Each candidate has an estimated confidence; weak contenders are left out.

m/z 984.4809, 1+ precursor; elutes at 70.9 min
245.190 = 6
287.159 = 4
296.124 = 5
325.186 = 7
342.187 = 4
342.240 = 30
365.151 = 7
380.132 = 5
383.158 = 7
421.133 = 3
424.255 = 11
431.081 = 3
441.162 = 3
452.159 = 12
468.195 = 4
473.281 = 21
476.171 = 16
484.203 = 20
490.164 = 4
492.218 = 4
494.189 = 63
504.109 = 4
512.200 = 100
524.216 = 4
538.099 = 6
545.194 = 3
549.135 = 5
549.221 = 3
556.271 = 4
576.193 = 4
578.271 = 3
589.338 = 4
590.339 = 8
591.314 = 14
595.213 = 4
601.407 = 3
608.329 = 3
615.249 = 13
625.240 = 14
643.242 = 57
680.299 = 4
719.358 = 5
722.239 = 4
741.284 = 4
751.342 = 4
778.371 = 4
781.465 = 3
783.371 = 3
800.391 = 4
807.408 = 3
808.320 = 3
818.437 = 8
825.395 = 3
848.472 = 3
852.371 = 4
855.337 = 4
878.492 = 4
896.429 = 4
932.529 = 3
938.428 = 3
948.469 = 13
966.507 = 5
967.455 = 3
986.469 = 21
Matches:
1) (-17.03)-QPSSEMPLL	0.99
Elemental formula: C43H69N9O15S
Calculated monoisotopic mass: 983.4634 Da
Bonds covered: 5 of 8
Protein match: Copper-transporting ATPase 1 (ATP7A, Q04656)
Organism: Homo sapiens
Measured neutral mass: 983.474 Da
Order not shown by the fragments: Q1-S3
Annotated peaks:
y2 245.190
y3 342.240
y4 473.281
b3 296.124
b4 383.158
b5 512.200
b6 643.242
b4-H2O 365.151
b5-H2O 494.189
a5 484.203
a6 615.249
parent-NH3 967.455
int(MPL) 342.187

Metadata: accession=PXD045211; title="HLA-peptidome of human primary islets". The biological material was derived from Homo sapiens. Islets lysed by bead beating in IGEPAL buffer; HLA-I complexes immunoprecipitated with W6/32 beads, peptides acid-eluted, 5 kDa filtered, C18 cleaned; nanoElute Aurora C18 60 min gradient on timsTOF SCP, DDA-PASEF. Sample details: material: pancreatic islets; clinical group: non-diabetic donor; treatment: none (untreated); extract: HLA class I-bound peptides (W6/32 immunoprecipitation). Measurement was carried out with no protease digestion. For these measurements the instrument was timsTOF SCP.